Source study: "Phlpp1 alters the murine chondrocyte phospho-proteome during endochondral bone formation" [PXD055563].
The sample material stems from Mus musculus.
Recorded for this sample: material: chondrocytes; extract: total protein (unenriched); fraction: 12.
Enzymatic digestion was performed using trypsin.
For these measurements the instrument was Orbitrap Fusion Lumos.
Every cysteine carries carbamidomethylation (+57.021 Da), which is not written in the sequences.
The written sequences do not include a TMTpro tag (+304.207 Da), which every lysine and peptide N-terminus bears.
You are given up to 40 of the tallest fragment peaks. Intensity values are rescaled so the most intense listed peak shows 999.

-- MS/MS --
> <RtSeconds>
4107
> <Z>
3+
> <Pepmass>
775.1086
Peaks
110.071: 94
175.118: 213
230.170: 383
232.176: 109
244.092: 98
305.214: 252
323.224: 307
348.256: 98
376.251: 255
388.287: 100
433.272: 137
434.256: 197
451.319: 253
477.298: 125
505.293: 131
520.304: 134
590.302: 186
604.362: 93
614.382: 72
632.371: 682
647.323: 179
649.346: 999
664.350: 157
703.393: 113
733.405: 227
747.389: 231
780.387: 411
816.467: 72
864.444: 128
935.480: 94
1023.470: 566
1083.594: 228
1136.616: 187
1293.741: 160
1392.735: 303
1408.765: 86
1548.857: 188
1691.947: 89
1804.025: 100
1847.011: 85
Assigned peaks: 175.118 y1, 305.214 intact tag, 348.256 a1, 376.251 b1, 477.298 b2, 632.371 y6, 703.393 b4, 1293.741 y9, 1408.765 y10, 1691.947 b10, 1847.011 y14
Rank 1: ATPEIVDNKDGTVTVR
Probability: 99%
Not ruled out: n/a
Modified residues: only the fixed ones
Elemental formula: C88[13C]14H173N23[15N]4O33
Monoisotopic mass: 2322.3040 Da
Mass error: -0.0 ppm
Intensity explained: 25%
Bonds covered: 7 of 15
Taxon: Mus musculus
Precursor neutral mass: 2322.304 Da